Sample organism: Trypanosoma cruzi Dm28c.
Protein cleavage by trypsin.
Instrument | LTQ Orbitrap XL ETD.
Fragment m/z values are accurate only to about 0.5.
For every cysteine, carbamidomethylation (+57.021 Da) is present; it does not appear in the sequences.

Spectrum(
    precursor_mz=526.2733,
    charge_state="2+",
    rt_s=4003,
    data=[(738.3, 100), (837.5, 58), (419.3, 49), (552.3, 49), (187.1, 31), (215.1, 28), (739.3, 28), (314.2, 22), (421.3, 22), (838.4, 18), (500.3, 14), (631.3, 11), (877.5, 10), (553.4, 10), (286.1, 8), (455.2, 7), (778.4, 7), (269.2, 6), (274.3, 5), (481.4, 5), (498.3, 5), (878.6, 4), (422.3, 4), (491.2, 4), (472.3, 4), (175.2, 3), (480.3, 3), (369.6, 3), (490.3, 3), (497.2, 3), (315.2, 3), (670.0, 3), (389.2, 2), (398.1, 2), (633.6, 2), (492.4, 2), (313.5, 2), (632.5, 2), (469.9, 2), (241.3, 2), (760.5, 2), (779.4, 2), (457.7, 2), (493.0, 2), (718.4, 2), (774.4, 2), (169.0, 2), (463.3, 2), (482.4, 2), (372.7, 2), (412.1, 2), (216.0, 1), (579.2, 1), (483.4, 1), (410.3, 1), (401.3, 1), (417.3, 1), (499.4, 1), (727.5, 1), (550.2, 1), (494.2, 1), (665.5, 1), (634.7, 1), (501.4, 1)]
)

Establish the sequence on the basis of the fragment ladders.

The precursor appears at m/z 526.2733 with charge 2+; its neutral mass is 1050.532 Da.

We read the y series from the C-terminus, starting from water plus a proton (19.018):
y1 175.2: +156.2 = R
y2 274.3: +99.1 = V
y3 421.3: +147.0 = F
y4 552.3: +131.0 = M
y5 738.3: +186.0 = W
y6 837.5: +99.2 = V
Last y -> MH+ (whole peptide): 214.0 = a gap consistent with D + V, or L/I + T

Reading the b ions from the N-terminus, with a proton (1.007) as the start:
b2 215.1: +214.1 = a gap consistent with D + V, or L/I + T
b3 314.2: +99.1 = V
b4 500.3: +186.1 = W
b5 631.3: +131.0 = M
b6 778.4: +147.1 = F
b7 877.5: +99.1 = V
From the end of the b ladder to the whole peptide (MH+, less water): 156.0 = R

These singly charged ions give only part of the sequence: {214.1}VWMFVR.

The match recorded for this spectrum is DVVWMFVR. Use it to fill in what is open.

214.1: DV, 214.095 by calculation
The whole peptide comes to 1050.532 Da, against 1050.532 measured.

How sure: 99%
Annotation: 175.2: y1; 274.3: y2; 421.3: y3; 552.3: y4; 738.3: y5; 837.5: y6; 419.3: y6²⁺; 215.1: b2; 314.2: b3; 500.3: b4; 631.3: b5; 778.4: b6; 877.5: b7; 760.5: b6-H2O; 187.1: a2; 286.1: a3; 472.3: a4; 422.3: y3+i; 501.4: b4+i; 553.4: y4+i; 632.5: b5+i; 739.3: y5+i; 779.4: b6+i; 838.4: y6+i; 878.6: b7+i